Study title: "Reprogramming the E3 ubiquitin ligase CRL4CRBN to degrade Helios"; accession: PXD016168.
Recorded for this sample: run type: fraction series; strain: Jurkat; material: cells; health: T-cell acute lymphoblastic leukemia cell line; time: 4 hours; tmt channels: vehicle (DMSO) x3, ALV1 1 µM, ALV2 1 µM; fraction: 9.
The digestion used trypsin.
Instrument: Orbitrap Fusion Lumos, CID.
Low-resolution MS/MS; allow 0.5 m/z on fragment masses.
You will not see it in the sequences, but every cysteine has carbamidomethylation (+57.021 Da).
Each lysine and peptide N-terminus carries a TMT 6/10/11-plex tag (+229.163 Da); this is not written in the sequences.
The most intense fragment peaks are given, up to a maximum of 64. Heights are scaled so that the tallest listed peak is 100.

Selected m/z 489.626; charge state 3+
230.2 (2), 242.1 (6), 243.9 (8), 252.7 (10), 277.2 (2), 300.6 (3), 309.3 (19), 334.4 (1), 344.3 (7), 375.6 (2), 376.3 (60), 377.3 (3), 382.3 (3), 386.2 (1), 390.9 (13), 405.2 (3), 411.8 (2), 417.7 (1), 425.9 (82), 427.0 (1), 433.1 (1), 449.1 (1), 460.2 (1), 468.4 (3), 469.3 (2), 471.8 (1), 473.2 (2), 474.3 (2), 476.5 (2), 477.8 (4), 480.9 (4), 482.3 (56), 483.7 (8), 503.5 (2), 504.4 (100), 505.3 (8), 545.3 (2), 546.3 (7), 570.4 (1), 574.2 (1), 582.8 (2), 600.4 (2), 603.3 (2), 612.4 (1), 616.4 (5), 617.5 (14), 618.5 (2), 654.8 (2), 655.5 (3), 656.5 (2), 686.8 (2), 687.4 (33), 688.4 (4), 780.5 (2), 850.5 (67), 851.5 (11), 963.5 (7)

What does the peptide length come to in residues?
9 residues in total.

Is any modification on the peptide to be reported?
No modifications to list.

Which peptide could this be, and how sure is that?
- SEVAAYLQK [90%]

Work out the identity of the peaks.
252.7 is y2++ | 344.3 is b5++ | 376.3 is y1 | 377.3 is y1 isotope | 390.9 is y4++ | 425.9 is b6++ | 473.2 is b7-H2O++ | 482.3 is b7++ | 483.7 is prec-H2O+++ | 504.4 is y2 | 505.3 is y2 isotope | 546.3 is b8++ | 600.4 is y3-NH3 | 616.4 is b4 | 617.5 is y3 | 618.5 is y3 isotope | 687.4 is b5 | 688.4 is b5 isotope | 780.5 is y4 | 850.5 is b6 | 963.5 is b7

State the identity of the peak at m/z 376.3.
The signal at m/z 376.3 is annotated y1: the last residue (K), charge 1+.